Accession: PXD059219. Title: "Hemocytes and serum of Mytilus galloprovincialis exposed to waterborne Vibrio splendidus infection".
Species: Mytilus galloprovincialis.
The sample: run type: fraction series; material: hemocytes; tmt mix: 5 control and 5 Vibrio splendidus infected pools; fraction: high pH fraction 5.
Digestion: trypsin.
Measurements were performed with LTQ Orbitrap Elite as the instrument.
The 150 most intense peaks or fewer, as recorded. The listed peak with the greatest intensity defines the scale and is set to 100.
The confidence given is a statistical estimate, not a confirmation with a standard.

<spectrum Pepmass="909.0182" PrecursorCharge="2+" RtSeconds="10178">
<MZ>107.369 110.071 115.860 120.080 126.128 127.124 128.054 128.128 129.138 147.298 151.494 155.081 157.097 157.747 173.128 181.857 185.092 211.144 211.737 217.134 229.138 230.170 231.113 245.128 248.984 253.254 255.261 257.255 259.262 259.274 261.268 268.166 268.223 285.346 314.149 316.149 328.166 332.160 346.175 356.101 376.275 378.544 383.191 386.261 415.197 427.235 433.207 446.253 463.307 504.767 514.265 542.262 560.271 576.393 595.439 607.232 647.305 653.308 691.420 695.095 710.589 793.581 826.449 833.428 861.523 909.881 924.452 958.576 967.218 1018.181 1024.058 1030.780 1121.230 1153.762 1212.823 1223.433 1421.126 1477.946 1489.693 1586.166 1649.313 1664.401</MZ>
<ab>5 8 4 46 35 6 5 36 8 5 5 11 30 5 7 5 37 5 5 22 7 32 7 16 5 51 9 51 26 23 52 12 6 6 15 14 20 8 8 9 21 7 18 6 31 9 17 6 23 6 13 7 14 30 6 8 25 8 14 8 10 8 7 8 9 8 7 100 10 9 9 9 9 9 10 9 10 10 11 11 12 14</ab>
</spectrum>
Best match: SPFTVDVIPGIDLSK[TMT6plex] (prob. 0.99)
Modifications: a TMT 6/10/11-plex tag on K15
Precursor error: +1.8 ppm
Intensity explained: 50%
Bond coverage: 10 of 14
Order not fixed by the main ion series: S1-P2, V5-D6, V7-I8, G10-I11
Peaks accounted for: Imm-F = 120.080; reporter ion = 126.128; reporter ion = 127.124; reporter ion = 128.128; reporter ion = 129.138; a2 = 157.097; b2 = 185.092; cleaved tag = 230.170; IPG internal = 268.166; b3-18 = 314.149; TVD internal = 316.149; PFT-18 internal = 328.166; b3 = 332.160; PFT internal = 346.175; y1 = 376.275; PGID internal = 383.191; b4-18 = 415.197; b4 = 433.207; y2 = 463.307; b5-18 = 514.265; PFTVD internal = 560.271; y3 = 576.393; b6 = 647.305; y4 = 691.420; y6 = 861.523; y7 = 958.576